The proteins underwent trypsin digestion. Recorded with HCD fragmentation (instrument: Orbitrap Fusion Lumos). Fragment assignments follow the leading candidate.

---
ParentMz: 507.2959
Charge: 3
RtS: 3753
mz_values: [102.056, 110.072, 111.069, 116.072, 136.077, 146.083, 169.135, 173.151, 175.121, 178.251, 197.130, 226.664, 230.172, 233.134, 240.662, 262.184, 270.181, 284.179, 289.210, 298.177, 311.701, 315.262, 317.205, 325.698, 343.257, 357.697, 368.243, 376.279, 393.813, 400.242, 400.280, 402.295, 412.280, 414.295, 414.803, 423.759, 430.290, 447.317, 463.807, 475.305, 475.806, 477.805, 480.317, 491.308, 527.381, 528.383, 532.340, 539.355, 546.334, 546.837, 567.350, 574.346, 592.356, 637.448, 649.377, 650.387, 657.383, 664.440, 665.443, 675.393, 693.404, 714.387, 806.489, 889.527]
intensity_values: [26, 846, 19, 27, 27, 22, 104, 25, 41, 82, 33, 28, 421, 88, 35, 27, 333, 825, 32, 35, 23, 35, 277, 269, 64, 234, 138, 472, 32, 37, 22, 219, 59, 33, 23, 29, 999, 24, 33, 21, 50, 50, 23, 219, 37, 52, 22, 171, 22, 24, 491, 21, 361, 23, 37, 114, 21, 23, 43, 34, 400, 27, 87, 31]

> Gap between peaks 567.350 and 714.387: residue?
Subtraction gives 147.037, which matches the residue mass of methionine (M) with oxidation (147.035).

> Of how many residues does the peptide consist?
9 residues in total.

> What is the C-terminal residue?
K (lysine).

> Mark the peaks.
430.29,b2
110.07,H immonium
284.18,b3^2+
567.35,b3
376.28,y1
230.17,tag ion
693.40,y4
592.36,y3
317.21,b1
357.70,b4^2+
491.31,y2
402.30,a2
539.36,a3
650.39,b4-CH4SO
806.49,y5
412.28,b2-H2O
675.39,y4-H2O
289.21,a1
889.53,y6-CH4SO
714.39,b4
574.35,y3-H2O

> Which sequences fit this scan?
(+229.16)-SLHM(+15.99)ITTDK(+229.16)
Estimated probability: 99%